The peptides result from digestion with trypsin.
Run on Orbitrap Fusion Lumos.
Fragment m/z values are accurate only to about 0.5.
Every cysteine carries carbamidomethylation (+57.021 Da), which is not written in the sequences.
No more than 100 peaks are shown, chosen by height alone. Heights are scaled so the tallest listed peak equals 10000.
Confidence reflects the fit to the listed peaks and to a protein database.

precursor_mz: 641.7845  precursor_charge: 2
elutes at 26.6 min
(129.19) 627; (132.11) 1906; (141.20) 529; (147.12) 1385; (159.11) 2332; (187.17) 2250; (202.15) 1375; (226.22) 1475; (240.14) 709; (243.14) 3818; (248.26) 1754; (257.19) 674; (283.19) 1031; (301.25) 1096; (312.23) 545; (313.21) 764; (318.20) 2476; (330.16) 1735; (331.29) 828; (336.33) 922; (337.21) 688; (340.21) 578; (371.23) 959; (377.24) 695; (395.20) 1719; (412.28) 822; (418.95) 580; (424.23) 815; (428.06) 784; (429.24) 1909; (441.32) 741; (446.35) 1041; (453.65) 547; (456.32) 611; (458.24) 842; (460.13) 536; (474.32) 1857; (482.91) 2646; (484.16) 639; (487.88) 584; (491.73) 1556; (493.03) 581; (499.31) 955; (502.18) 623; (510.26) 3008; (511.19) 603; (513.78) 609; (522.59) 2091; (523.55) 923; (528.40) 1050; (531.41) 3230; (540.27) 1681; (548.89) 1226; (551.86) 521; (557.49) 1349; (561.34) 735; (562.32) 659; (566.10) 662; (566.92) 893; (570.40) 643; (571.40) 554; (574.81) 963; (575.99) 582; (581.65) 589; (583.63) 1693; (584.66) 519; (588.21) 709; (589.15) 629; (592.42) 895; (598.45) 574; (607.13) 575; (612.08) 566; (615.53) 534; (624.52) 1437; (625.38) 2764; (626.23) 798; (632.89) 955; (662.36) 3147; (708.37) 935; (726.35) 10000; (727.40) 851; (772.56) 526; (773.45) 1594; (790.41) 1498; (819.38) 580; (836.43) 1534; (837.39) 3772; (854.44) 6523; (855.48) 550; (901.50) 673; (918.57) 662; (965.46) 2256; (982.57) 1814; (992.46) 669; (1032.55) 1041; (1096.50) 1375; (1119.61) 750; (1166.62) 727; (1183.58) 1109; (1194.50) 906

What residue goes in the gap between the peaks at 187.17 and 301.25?
Measured gap 114.08 versus residue mass 114.04: a match to asparagine (N).

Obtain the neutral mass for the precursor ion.
That works out to 1281.554 Da: (m/z − 1.00728) × 2.

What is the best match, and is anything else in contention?
VSNQQTDDM(+15.99)TK (confidence 99%)

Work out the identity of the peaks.
y1 +K: 147.12
y2 +T: 248.26
y3 +M(+15.99): 395.20
y4 +D: 510.26
y5 +D: 625.38
y5++: 313.21
y6 +T: 726.35
y7 +Q: 854.44
y8 +Q: 982.57
y8++: 491.73
y9 +N: 1096.50
y9++: 548.89
y10 +S: 1183.58
y10++: 592.42
b2 +VS: 187.17
b3 +N: 301.25
b4 +Q: 429.24
b7 +QTD: 773.45
y1-H2O: 129.19
y3-H2O: 377.24
y6-H2O: 708.37
y7-H2O: 836.43
y7-NH3: 837.39
y8-NH3: 965.46
y10-NH3: 1166.62
b3-H2O: 283.19
b4-NH3: 412.28
b5-NH3: 540.27
a2: 159.11
precursor-H2O++: 632.89
y4 13C: 511.19
y5 13C: 626.23
y6 13C: 727.40
y7 13C: 855.48